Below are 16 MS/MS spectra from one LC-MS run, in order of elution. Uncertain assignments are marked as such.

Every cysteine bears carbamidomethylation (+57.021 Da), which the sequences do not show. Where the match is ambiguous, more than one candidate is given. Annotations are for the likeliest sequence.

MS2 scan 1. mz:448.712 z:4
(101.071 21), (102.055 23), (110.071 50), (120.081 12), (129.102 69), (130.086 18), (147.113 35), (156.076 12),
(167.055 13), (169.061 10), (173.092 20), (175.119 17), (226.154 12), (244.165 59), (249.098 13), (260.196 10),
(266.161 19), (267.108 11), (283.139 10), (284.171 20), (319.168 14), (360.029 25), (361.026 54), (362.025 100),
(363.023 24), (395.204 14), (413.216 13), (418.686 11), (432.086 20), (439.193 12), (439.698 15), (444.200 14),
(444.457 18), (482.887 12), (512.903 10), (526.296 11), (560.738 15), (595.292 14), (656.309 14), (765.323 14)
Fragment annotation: y(1) (147.113) | y(2) (284.171) | y(3) (413.216) | y(4) (526.296) | y(1)-H2O (129.102) | y(1)-NH3 (130.086) | y(2)-H2O (266.161) | y(3)-H2O (395.204) | y(5)-H2O++ (319.168) | y(10)-H2O++ (595.292) | b(2)-NH3 (169.061) | b(5)-H2O (439.193) | b(11)-NH3++ (560.738) | a(1) (101.071) | precursor-NH3++++ (444.457) | imm. E (102.055) | imm. H (110.071)
Rank 1: QGAAEQHKN[Deamidated]GDELEHK
Confidence: 70%
Runners-up: QGAAEQ[Deamidated]HKNGDELEHK, probability 5%
Observed mass: 1790.819 Da

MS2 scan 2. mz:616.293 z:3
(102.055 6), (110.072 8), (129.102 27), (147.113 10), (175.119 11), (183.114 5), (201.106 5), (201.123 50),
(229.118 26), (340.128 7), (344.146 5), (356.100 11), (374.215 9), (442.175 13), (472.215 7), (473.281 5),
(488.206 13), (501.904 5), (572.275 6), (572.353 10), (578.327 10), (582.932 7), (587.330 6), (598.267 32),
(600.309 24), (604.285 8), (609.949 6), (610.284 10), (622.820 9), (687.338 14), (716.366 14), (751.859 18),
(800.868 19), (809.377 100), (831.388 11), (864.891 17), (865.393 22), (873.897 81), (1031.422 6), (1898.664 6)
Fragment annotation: y(1) (175.119) | y(3) (374.215) | y(4) (473.281) | y(5) (587.330) | y(6) (716.366) | y(7) (831.388) | y(10)++ (622.820) | y(11)++ (687.338) | y(12)++ (751.859) | y(13)++ (809.377) | y(14)++ (873.897) | y(14)+++ (582.932) | b(2) (229.118) | b(3) (344.146) | b(13)++ (800.868) | y(14)-H2O++ (864.891) | y(14)-NH3++ (865.393) | a(2) (201.123) | precursor-H2O+++ (609.949) | precursor-NH3+++ (610.284) | imm. E (102.055)
Rank 1: VEDEEREKDENVQAR as its M+1 isotope
Confidence: 99%
Runners-up: none in contention
Mods: none | Chemical formula: C73H120N24O32 | Observed mass: 1845.857 Da (M+1 peak)

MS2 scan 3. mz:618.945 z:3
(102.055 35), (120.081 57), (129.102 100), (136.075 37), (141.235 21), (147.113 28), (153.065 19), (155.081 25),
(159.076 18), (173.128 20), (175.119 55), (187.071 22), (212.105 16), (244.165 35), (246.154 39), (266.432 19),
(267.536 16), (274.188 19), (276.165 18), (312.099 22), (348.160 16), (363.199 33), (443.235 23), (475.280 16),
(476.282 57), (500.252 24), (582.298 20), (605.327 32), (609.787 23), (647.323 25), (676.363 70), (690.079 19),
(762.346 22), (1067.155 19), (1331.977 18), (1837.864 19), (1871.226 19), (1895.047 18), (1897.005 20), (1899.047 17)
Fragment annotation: y(1) (175.119) | y(2) (276.165) | y(3) (363.199) | y(4) (476.282) | y(5) (605.327) | y(6) (676.363) | b(4) (443.235) | b(5) (500.252) | b(6) (647.323) | b(7) (762.346) | imm. E (102.055) | imm. F (120.081)
Rank 1: RNTAGFDDDGEAEISTR as its M+1 isotope
Confidence: 99%
Runners-up: none in contention
Mods: none | Chemical formula: C74H116N24O32 | Observed mass: 1853.813 Da (M+1 peak)

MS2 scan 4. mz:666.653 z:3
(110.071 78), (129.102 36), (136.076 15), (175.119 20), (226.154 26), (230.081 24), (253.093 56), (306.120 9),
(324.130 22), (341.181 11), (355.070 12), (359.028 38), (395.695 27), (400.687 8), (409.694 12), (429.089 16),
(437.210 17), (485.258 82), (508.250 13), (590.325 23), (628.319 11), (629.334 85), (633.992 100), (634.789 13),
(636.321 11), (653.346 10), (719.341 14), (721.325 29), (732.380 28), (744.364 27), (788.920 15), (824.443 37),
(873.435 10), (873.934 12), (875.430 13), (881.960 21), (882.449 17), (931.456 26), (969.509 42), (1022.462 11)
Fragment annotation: y(1) (175.119) | y(6) (629.334) | y(7) (744.364) | y(9) (969.509) | y(9)++ (485.258) | y(11)++ (590.325) | y(17)++ (873.435) | b(2) (253.093) | b(3) (324.130) | b(4) (437.210) | b(5) (508.250) | y(13)-H3PO4++ (653.346) | y(15)-H3PO4++ (732.380) | y(16)-H3PO4++ (788.920) | y(17)-H3PO4++ (824.443) | y(18)-H3PO4++ (881.960) | b(3)-H2O (306.120) | b(8)-H3PO4 (721.325) | b(9)-H3PO4++ (409.694) | b(10)-H3PO4 (931.456) | b(13)-H3PO4++ (636.321) | precursor-H3PO4+++ (633.992) | internal PK (226.154) | internal PKD (341.181) | imm. H (110.071) | y(17)++ M+1 (873.934)
Rank 1: HDAIASGS[Phospho]PLPKDPTQAGR
Confidence: 95%
Runners-up: none in contention
Mods: phosphorylation on S8 | Chemical formula: C81H133N26O31P | Observed mass: 1996.937 Da

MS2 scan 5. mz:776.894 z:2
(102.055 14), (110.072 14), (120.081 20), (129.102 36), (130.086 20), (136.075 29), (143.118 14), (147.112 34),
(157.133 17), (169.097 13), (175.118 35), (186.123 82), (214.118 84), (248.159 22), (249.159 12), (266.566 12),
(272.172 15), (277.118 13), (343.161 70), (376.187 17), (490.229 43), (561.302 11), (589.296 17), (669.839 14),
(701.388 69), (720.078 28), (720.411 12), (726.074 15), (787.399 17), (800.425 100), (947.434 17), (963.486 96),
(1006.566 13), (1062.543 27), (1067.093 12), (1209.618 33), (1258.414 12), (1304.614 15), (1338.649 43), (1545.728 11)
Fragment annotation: y(1) (147.112) | y(2) (248.159) | y(7) (800.425) | y(8) (963.486) | y(9) (1062.543) | y(10) (1209.618) | y(11) (1338.649) | y(11)++ (669.839) | b(2) (214.118) | b(3) (343.161) | b(4) (490.229) | b(5) (589.296) | b(11) (1304.614) | y(1)-H2O (129.102) | y(1)-NH3 (130.086) | a(2) (186.123) | a(5) (561.302) | internal EF (277.118) | internal VEF (376.187) | imm. E (102.055) | imm. F (120.081) | imm. Y (136.075)
Rank 1: NVEFVYPSRPDTK as its M+1 isotope
Confidence: 99%
Runners-up: none in contention
Mods: none | Chemical formula: C70H106N18O22 | Observed mass: 1551.773 Da (M+1 peak)

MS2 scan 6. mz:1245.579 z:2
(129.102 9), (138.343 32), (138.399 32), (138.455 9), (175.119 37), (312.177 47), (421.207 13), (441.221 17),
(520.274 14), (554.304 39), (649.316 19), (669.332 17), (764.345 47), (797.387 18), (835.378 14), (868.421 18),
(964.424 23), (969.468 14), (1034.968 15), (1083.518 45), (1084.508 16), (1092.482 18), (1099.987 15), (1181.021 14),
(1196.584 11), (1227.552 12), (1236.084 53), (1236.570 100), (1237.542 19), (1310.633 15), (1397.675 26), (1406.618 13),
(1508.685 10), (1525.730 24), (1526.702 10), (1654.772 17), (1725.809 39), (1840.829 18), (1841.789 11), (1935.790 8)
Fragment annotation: y(1) (175.119) | y(2) (312.177) | y(3) (441.221) | y(4) (554.304) | y(5) (669.332) | y(6) (797.387) | y(7) (868.421) | y(8) (969.468) | y(9) (1083.518) | y(10) (1196.584) | y(11) (1310.633) | y(12) (1397.675) | y(13) (1525.730) | y(14) (1654.772) | y(15) (1725.809) | y(16) (1840.829) | y(18)++ (1034.968) | y(20)++ (1181.021) | b(3) (421.207) | b(4) (520.274) | b(5) (649.316) | b(6) (764.345) | b(7) (835.378) | b(8) (964.424) | b(9) (1092.482) | b(12) (1406.618) | y(13)-NH3 (1508.685) | precursor-H2O++ (1236.084) | precursor-NH3++ (1236.570)
Rank 1: KYEVEDAEQSNINTAQDLEHR as its M+1 isotope
Confidence: 99%
Runners-up: none in contention
Mods: none | Chemical formula: C103H161N31O41 | Observed mass: 2489.143 Da (M+1 peak)

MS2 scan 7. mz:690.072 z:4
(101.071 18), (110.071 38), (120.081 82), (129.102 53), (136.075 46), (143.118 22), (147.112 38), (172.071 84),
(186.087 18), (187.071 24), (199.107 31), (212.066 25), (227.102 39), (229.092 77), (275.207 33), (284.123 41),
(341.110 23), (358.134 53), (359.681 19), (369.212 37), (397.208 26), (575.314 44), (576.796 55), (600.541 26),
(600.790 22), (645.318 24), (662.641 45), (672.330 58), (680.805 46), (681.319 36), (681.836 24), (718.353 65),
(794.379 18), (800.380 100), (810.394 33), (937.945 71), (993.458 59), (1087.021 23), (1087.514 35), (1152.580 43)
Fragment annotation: y(1) (147.112) | y(6) (718.353) | y(6)++ (359.681) | y(10) (1152.580) | y(10)++ (576.796) | y(11)++ (645.318) | y(17)++ (937.945) | y(20)++ (1087.021) | y(22)+++ (800.380) | b(2) (172.071) | b(3) (229.092) | b(4) (358.134) | y(1)-H2O (129.102) | y(18)-NH3++ (993.458) | b(3)-NH3 (212.066) | b(4)-NH3 (341.110) | internal QG (186.087) | internal GE (187.071) | internal EP-CO (199.107) | internal EP (227.102) | internal GEP (284.123) | internal PEGI (397.208) | imm. Q (101.071) | imm. H (110.071) | y(20)++ M+1 (1087.514)
Rank 1: NGGEPEGIQGGNDLEHPSLHPQQMSK as its M+1 isotope
Confidence: 90%
Runners-up: none in contention
Mods: none | Chemical formula: C114H178N36O42S | Observed mass: 2756.259 Da (M+1 peak)

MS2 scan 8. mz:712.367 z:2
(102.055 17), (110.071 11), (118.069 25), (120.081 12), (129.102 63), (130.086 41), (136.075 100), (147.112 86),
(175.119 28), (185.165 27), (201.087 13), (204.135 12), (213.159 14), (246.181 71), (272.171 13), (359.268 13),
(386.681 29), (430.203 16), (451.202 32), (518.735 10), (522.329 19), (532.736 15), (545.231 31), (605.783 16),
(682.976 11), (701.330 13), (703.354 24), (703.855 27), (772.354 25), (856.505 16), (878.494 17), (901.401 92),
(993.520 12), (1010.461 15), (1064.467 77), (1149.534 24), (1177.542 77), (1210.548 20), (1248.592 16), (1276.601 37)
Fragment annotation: y(1) (147.112) | y(2) (246.181) | y(3) (359.268) | y(4) (522.329) | y(8) (878.494) | y(9) (993.520) | b(4) (430.203) | b(5) (545.231) | b(7) (701.330) | b(8) (772.354) | b(8)++ (386.681) | b(9) (901.401) | b(9)++ (451.202) | b(10) (1064.467) | b(10)++ (532.736) | b(11) (1177.542) | b(12) (1276.601) | y(1)-H2O (129.102) | y(1)-NH3 (130.086) | y(12)-H2O (1248.592) | precursor-NH3++ (703.354) | internal LV-CO (185.165) | internal AE (201.087) | internal LV (213.159) | imm. E (102.055) | imm. Y (136.075) | precursor-NH3++ M+1 (703.855)
Rank 1: RTGDDGVAEYLVK as its M+1 isotope
Confidence: 99%
Runners-up: none in contention
Mods: none | Chemical formula: C61H99N17O22 | Observed mass: 1422.719 Da (M+1 peak)

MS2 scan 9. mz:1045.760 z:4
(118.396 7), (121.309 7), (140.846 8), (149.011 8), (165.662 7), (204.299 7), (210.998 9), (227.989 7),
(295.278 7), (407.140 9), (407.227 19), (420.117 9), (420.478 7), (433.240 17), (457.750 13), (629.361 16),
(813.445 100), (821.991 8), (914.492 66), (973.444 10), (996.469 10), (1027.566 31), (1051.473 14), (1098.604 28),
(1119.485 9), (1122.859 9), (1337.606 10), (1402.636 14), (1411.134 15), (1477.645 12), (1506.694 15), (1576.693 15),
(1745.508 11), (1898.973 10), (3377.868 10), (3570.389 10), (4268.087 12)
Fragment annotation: y(4) (433.240) | y(6) (629.361) | y(8) (813.445) | y(8)++ (407.227) | y(9) (914.492) | y(9)++ (457.750) | y(10) (1027.566) | y(11) (1098.604) | b(30)+++ (1051.473) | b(32)+++ (1122.859) | b(27)-H2O++ (1402.636) | internal M[Oxidation]MQ (407.140)
Rank 1: AKVEETTTSSVTN[Deamidated]ASPSNVQHTTTTTM[Oxidation]MQAITPSPVTGQK as its M+1 isotope
Confidence: 20%
Runners-up: AKVEETTTSSVTNASPSN[Deamidated]VQHTTTTTM[Oxidation]MQAITPSPVTGQK as its M+1 isotope, probability 15%; AKVEETTTSSVTNASPSNVQHTTTTTM[Oxidation]MQAITPSPVTGQK as its M+2 isotope, probability 10%; AKVEETTTSSVTNASPSNVQHTTTTTMM[Oxidation]QAITPSPVTGQK as its M+2 isotope, probability 5%
Observed mass: 4179.011 Da (M+1 peak)

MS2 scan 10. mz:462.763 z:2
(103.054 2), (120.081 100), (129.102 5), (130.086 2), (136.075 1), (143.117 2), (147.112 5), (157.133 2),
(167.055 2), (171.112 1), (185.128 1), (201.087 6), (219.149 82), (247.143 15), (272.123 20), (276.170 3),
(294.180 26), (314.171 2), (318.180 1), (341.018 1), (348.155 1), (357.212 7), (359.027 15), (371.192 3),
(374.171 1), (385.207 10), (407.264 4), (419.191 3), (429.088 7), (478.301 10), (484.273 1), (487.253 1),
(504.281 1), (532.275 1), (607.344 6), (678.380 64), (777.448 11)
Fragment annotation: y(1) (147.112) | y(2) (294.180) | y(3) (407.264) | y(4) (478.301) | y(5) (607.344) | y(6) (678.380) | y(7) (777.448) | b(2) (247.143) | b(3) (318.180) | y(1)-H2O (129.102) | y(1)-NH3 (130.086) | y(2)-H2O (276.170) | a(2) (219.149) | internal VA-CO (143.117) | internal AI-CO (157.133) | internal VA (171.112) | internal AI (185.128) | internal AE (201.087) | internal AEA (272.123) | internal EAI (314.171) | internal VAEA (371.192) | internal AEAI (385.207) | imm. F (120.081)
Rank 1: FVAEAIFK
Confidence: 50%
Runners-up: FVAEALFK, probability 50%
Observed mass: 923.511 Da

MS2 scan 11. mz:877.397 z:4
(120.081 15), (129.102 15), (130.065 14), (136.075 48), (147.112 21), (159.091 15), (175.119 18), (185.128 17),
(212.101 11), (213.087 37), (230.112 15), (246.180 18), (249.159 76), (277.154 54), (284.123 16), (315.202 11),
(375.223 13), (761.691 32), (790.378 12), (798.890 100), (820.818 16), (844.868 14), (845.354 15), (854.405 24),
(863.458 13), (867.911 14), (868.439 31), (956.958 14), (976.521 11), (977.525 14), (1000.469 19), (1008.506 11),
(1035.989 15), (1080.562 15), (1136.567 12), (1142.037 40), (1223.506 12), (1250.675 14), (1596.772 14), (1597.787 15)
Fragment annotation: y(1) (147.112) | y(2) (246.180) | y(3) (375.223) | y(7) (863.458) | y(14) (1596.772) | y(14)++ (798.890) | y(17)++ (956.958) | y(18)++ (1000.469) | y(19)++ (1035.989) | y(21)++ (1142.037) | y(21)+++ (761.691) | b(2) (277.154) | b(10) (1223.506) | y(1)-H2O (129.102) | y(14)-NH3++ (790.378) | y(15)-NH3++ (854.405) | a(2) (249.159) | internal NP (212.101) | internal PD (213.087) | internal TQ (230.112) | internal PDA (284.123) | imm. F (120.081) | imm. Y (136.075) | imm. W (159.091) | y(14) M+1 (1597.787)
Rank 1: YIVDGNWCTNPDASSTQPNNDGHVNNFIEVK as its M+1 isotope
Confidence: 70%
Runners-up: YIVDGN[Deamidated]WCTNPDASSTQPNNDGHVNNFIEVK, probability 10%; YIVDGNWCTN[Deamidated]PDASSTQPNNDGHVNNFIEVK, probability 10%
Observed mass: 3505.559 Da (M+1 peak)

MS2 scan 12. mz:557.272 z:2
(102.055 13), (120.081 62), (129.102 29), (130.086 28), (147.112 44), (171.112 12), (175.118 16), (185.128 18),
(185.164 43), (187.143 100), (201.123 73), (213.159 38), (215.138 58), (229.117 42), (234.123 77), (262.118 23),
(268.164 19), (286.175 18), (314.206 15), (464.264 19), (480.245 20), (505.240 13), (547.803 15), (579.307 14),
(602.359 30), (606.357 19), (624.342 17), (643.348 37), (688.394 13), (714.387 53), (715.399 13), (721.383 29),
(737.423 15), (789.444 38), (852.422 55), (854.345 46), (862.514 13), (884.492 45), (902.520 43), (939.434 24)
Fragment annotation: y(1) (147.112) | y(6) (721.383) | y(7) (852.422) | b(2) (262.118) | b(7) (854.345) | y(1)-H2O (129.102) | y(1)-NH3 (130.086) | a(2) (234.123) | imm. F (120.081)
Rank 1: NFMDLPNIK and a sodium ion in place of a proton (+21.982 Da), position not fixed by the fragments
Confidence: 90%
Runners-up: none in contention
Observed mass: 1112.529 Da

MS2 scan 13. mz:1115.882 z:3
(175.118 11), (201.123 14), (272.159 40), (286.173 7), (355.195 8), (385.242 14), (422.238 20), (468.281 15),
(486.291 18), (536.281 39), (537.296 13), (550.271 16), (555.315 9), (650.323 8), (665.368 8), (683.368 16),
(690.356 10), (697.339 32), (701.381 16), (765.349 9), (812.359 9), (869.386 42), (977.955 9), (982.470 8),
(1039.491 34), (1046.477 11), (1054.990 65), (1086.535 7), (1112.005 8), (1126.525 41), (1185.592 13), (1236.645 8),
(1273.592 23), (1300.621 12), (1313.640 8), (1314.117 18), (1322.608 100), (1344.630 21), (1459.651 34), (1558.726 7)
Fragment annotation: y(1) (175.118) | y(6) (550.271) | y(7) (697.339) | y(8) (812.359) | y(9) (869.386) | y(10) (982.470) | y(11) (1039.491) | y(12) (1126.525) | y(13) (1273.592) | y(14) (1344.630) | y(15) (1459.651) | y(16) (1558.726) | y(20)++ (977.955) | y(22)++ (1054.990) | y(23)++ (1112.005) | y(33)+++ (1086.535) | b(2) (201.123) | b(3) (272.159) | b(4) (385.242) | b(5) (486.291) | b(7) (701.381) | b(12) (1236.645) | y(22)-NH3++ (1046.477) | y(27)-NH3++ (1314.117) | b(5)-H2O (468.281) | b(6)-H2O (555.315) | b(7)-H2O (683.368) | internal ALT (286.173) | internal QPPV (422.238) | internal PPVQN (536.281)
Rank 1: SLALTSQPPVQNPGPANNVDAFSGLGDFGGGGFR as its M+1 isotope
Confidence: 99%
Runners-up: none in contention
Mods: none | Chemical formula: C147H222N42O48 | Observed mass: 3344.624 Da (M+1 peak)

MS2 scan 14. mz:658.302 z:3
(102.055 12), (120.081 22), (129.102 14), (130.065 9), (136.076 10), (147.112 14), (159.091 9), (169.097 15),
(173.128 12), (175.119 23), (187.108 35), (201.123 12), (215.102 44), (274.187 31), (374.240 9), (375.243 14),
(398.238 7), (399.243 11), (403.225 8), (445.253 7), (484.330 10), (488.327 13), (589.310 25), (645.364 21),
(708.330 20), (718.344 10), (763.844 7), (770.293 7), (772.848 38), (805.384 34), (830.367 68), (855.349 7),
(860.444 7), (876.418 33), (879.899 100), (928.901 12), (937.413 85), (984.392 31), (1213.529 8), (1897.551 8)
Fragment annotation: y(1) (175.119) | y(2) (274.187) | y(3) (403.225) | y(4) (589.310) | y(5) (718.344) | y(6) (805.384) | y(7) (876.418) | y(12)++ (772.848) | y(13)++ (830.367) | y(14)++ (879.899) | y(15)++ (937.413) | b(2) (215.102) | b(7) (855.349) | b(8) (984.392) | y(12)-H2O++ (763.844) | y(15)-NH3++ (928.901) | a(2) (187.108) | imm. E (102.055) | imm. F (120.081) | imm. W (159.091)
Rank 1: VDVDEFQEIASEWEVR plus a sodium ion in place of a proton (+21.982 Da), site not determined
Confidence: 90%
Runners-up: none in contention
Observed mass: 1971.884 Da

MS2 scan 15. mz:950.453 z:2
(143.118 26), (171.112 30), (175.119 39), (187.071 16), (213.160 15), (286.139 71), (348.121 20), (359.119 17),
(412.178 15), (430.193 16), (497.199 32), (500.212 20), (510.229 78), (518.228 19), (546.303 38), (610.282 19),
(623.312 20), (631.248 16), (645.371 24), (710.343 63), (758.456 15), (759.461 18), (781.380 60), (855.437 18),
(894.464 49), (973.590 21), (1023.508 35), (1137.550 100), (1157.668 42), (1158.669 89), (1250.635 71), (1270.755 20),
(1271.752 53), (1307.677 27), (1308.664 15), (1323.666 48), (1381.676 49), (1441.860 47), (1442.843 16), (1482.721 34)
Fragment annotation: y(1) (175.119) | y(4) (510.229) | y(5) (623.312) | y(6) (710.343) | y(7) (781.380) | y(8) (894.464) | y(9) (1023.508) | y(10) (1137.550) | y(11) (1250.635) | y(12) (1381.676) | y(13) (1482.721) | b(2) (171.112) | b(3) (286.139) | b(5) (518.228) | b(5)-H2O (500.212) | a(2) (143.118) | internal DMT (348.121)
Rank 1: AVDMTMLNELASIGYDR as its M+1 isotope
Confidence: 99%
Runners-up: none in contention
Mods: none | Chemical formula: C80H131N21O28S2 | Observed mass: 1898.891 Da (M+1 peak)

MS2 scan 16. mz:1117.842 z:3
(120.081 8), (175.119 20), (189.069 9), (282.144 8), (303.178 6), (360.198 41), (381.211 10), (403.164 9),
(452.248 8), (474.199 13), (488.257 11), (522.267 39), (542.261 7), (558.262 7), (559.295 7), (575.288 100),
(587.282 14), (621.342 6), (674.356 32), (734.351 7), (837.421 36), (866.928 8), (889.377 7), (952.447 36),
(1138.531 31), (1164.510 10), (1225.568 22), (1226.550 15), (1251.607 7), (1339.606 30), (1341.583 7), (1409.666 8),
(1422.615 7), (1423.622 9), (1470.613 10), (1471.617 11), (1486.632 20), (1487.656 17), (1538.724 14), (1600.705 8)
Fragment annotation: y(1) (175.119) | y(2) (303.178) | y(3) (360.198) | y(4) (488.257) | y(5) (575.288) | y(6) (674.356) | y(7) (837.421) | y(8) (952.447) | y(9) (1138.531) | y(10) (1225.568) | y(11) (1339.606) | y(12) (1486.632) | b(2) (189.069) | b(4) (403.164) | b(5) (474.199) | b(6) (587.282) | b(7) (734.351) | y(5)-NH3 (558.262) | imm. F (120.081)
Rank 1: GMVDALFQGATGMGTQNAIM[Oxidation]NSWDYVSQGQR as its M+2 isotope
Confidence: 95%
Runners-up: none in contention
Mods: oxidation on M20 | Chemical formula: C141H217N41O48S3 | Observed mass: 3350.504 Da (M+2 peak)

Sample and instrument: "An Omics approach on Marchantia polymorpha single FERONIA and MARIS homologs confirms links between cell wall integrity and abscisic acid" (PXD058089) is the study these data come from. Taxonomy: Marchantia polymorpha. Sample conditions: run type: fraction series; material: thallus with rhizoids; pooled conditions: Tak-1, Tak-2, Mpfer-1, Mpmri-1; extract: strong cation exchange fractionation; fraction: SCX fraction 7. Cleavage enzyme: trypsin. The instrument in this experiment was Q Exactive Plus; ions were fragmented by HCD.